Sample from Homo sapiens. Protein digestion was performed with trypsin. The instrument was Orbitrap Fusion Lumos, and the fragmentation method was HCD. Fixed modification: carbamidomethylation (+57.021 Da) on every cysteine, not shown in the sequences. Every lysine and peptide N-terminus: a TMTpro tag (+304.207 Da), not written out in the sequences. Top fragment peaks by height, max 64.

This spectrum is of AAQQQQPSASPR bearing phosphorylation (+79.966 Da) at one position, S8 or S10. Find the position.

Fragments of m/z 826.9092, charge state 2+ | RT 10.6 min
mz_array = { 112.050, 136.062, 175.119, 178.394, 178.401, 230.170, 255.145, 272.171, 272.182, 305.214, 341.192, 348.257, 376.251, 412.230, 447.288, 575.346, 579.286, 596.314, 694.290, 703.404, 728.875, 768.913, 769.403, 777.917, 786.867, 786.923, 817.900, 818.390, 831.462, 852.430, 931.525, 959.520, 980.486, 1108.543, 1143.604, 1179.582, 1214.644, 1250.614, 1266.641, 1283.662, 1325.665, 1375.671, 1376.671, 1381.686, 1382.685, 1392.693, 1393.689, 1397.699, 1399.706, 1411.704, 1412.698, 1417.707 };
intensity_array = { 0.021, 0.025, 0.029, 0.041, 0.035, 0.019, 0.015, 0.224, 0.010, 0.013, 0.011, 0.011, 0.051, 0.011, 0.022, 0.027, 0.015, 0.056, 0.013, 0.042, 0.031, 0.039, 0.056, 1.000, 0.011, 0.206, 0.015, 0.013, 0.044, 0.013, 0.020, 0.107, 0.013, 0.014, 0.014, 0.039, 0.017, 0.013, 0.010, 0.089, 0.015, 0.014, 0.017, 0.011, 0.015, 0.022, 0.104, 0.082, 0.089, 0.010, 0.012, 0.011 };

The site that agrees with b8 at 1143.604 and b9 at 1214.644 is S10 and not S8. Localized to S10: AAQQQQPSAS[Phospho]PR.

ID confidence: very high, 99%
Matched peaks: 777.917 [precursor-H3PO4++] | 272.171 [y2] | 959.520 [b6] | 1283.662 [b10-H3PO4] | 596.314 [y6-H3PO4] | 376.251 [b1] | 831.462 [b5] | 703.404 [b4] | 1179.582 [y11-H3PO4] | 175.119 [y1] | 575.346 [b3] | 447.288 [b2] | 931.525 [a6] | 1214.644 [b9] | 255.145 [y2-NH3] | 817.900 [precursor-H2O++] | 1143.604 [b8] | 1108.543 [y10-H3PO4] | 694.290 [y6] | 852.430 [y8-H3PO4] | 980.486 [y9-H3PO4] | 305.214 [whole tag] | 818.390 [precursor-NH3++] | 412.230 [y4-H3PO4] | 348.257 [a1] | 341.192 [y3-H3PO4]